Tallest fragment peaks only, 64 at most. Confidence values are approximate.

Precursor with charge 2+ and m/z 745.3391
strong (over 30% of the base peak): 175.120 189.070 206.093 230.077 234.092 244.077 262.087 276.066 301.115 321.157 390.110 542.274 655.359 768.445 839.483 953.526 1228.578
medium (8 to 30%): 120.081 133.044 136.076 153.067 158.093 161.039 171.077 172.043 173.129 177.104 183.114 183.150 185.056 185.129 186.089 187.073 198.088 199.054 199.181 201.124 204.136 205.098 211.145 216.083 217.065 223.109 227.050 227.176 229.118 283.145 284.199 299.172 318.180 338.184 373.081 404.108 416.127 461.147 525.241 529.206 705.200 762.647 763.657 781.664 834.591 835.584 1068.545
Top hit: C[Carbamidomethyl]TC[Carbamidomethyl]DNALLGFYR (confidence 99%)
Monoisotopic mass: 1488.6490 Da
Error: +9.8 ppm
Explained intensity: 63%
Cleavages seen: 9 of 11
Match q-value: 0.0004
Source protein: Uncharacterized protein (MGAL_10B052869, A0A8B6GX65)
Protein positions: 1115-1126
Observed mass: 1488.664 Da
Order taken from the database: C1-T2, G9-F10
Fragment ions:
  120.08 Imm-F
  133.04 a1+
  136.08 Imm-Y
  158.09 y1-NH3+
  175.12 y1+
  177.10 internal GF-CO
  185.13 internal AL
  186.09 internal NA
  199.18 internal LL-CO
  205.10 internal GF
  227.18 internal LL
  230.08 internal DN
  234.09 a2+
  244.08 b2-H2O+
  262.09 b2+
  276.07 internal C[Carbamidomethyl]D
  284.20 internal LLG
  299.17 internal NAL
  301.12 internal DNA
  318.18 internal LGF
  321.16 y2-NH3+
  338.18 y2+
  390.11 internal C[Carbamidomethyl]DN
  404.11 b3-H2O+
  461.15 internal C[Carbamidomethyl]DNA
  542.27 y4+
  655.36 y5+
  705.20 b6-NH3+
  768.45 y6+
  839.48 y7+
  953.53 y8+
  1068.55 y9+
  1228.58 y10+

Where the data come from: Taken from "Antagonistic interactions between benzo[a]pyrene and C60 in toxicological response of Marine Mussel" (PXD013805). The analysed material came from Mytilus galloprovincialis. Digestive gland homogenised in RIPA buffer; 100 µg protein digested by FASP with trypsin, STAGE-tip cleanup; nano RSLC separation, positive ESI on Orbitrap Velos Pro, data-dependent top-10 CID, label-free. The sample: material: digestive gland. Enzyme: trypsin. Acquisition was done on LTQ Orbitrap Velos.